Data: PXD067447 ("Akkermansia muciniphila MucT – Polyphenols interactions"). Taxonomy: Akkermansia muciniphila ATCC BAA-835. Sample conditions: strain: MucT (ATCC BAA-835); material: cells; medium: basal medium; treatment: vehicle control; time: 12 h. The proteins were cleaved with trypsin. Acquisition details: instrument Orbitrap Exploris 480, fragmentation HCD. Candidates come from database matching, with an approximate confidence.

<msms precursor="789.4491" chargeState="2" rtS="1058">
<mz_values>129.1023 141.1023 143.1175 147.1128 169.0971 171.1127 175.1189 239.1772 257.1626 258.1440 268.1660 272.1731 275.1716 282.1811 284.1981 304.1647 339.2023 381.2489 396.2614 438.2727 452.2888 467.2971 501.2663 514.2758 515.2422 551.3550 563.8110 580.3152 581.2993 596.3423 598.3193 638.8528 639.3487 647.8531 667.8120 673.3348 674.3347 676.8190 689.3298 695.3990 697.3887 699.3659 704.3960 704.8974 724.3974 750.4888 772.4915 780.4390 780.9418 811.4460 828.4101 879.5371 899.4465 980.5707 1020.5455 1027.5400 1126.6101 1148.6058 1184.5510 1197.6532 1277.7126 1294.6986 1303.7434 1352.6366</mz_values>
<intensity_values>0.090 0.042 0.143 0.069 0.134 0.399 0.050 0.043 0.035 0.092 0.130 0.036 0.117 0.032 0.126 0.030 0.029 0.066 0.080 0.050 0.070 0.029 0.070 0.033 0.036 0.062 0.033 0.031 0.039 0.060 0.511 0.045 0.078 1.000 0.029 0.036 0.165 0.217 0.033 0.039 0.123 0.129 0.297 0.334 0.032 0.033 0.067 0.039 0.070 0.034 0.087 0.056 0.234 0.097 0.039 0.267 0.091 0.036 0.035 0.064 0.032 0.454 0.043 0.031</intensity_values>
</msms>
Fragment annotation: 147.1128 is y1 +K, 275.1716 is y2 +Q, 501.2663 is y4 +PE, 598.3193 is y5 +P, 699.3659 is y6 +T, 828.4101 is y7 +E, 899.4465 is y8 +A, 1027.5400 is y9 +K, 514.2758 is y9++, 1126.6101 is y10 +V, 563.8110 is y10++, 1197.6532 is y11 +A, 1294.6986 is y12 +P, 647.8531 is y12++, 704.3960 is y13++ +L, 171.1127 is b2 +AV, 284.1981 is b3 +L, 381.2489 is b4 +P, 452.2888 is b5 +A, 551.3550 is b6 +V, 750.4888 is b8 +KA, 879.5371 is b9 +E, 980.5707 is b10 +T, 129.1023 is y1-H2O, 257.1626 is y2-H2O, 258.1440 is y2-NH3, 580.3152 is y5-H2O, 581.2993 is y5-NH3, 638.8528 is y12-H2O++, 143.1175 is a2, 780.4390 is p-H2O++, 780.9418 is p-NH3++, 141.1023 is internal PA-CO, 169.0971 is internal PA, 268.1660 is internal PAV, 282.1811 is internal LPA, 396.2614 is internal PAVK, 467.2971 is internal PAVKA, 596.3423 is internal PAVKAE, 704.8974 is y13++ M+1
Suggested sequence: AVLPAVKAETPPEQK
Confidence in the match: secure, 99%
Mods: none
Elemental formula: C71H120N18O22
Backbone bonds with an ion: 12 of 14
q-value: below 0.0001
Species: Akkermansia muciniphila
Measured neutral mass: 1576.884 Da